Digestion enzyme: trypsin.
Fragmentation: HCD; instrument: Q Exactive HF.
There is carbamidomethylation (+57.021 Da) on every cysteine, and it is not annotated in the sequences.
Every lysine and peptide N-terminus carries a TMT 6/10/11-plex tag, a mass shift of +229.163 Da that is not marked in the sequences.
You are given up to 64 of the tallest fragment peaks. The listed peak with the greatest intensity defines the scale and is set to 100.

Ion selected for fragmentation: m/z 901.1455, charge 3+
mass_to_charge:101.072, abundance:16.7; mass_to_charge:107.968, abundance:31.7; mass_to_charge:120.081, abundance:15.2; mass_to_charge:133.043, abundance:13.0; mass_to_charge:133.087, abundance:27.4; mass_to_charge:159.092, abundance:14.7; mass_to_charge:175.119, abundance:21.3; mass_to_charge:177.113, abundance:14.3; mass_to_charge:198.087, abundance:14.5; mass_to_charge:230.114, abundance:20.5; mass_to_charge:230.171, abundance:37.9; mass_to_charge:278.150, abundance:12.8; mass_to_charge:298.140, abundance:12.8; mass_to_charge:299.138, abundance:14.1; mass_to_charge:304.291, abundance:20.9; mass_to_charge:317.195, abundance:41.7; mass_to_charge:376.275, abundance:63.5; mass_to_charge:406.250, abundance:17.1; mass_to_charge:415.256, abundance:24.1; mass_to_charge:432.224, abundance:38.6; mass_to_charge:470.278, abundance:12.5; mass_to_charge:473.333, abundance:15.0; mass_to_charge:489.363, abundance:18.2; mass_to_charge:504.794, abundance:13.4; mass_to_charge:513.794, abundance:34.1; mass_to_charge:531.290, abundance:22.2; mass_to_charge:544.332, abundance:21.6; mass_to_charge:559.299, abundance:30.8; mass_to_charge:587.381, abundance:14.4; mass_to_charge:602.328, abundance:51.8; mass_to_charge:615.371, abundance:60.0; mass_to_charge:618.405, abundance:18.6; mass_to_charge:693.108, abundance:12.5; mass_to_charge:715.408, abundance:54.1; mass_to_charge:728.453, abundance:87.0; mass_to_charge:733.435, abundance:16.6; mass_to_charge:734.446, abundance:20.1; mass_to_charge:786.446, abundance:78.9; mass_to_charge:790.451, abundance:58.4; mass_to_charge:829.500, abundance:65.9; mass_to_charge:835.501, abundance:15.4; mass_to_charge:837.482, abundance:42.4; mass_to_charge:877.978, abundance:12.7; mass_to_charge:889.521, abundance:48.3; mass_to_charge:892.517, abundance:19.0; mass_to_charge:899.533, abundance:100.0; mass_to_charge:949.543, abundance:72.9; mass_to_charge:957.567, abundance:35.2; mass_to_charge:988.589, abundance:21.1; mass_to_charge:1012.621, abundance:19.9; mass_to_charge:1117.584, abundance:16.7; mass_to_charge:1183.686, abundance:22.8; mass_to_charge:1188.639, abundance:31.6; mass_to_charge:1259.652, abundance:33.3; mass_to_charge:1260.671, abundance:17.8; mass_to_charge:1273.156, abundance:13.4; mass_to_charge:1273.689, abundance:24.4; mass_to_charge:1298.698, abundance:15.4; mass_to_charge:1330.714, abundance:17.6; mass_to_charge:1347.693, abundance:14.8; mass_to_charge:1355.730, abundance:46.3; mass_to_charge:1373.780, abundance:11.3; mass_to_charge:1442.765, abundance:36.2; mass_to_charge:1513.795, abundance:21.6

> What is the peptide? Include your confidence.
SLNALTQCAASGDGNILALAVDAAR (prob. 0.99)

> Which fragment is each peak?
175.119 [y1 +R] | 317.195 [y3 +AA] | 432.224 [y4 +D] | 531.290 [y5 +V] | 602.328 [y6 +A] | 715.408 [y7 +L] | 786.446 [y8 +A] | 899.533 [y9 +L] | 1012.621 [y10 +I] | 1183.686 [y12 +GN] | 1298.698 [y13 +D] | 1355.730 [y14 +G] | 1442.765 [y15 +S] | 1513.795 [y16 +A] | 544.332 [b3 +SLN] | 615.371 [b4 +A] | 728.453 [b5 +L] | 829.500 [b6 +T] | 957.567 [b7 +Q] | 1117.584 [b8 +C] | 1188.639 [b9 +A] | 1259.652 [b10 +A] | 230.114 [int. TQ] | 101.072 [immonium Q] | 133.043 [immonium C(cam)] | 230.171 [whole tag]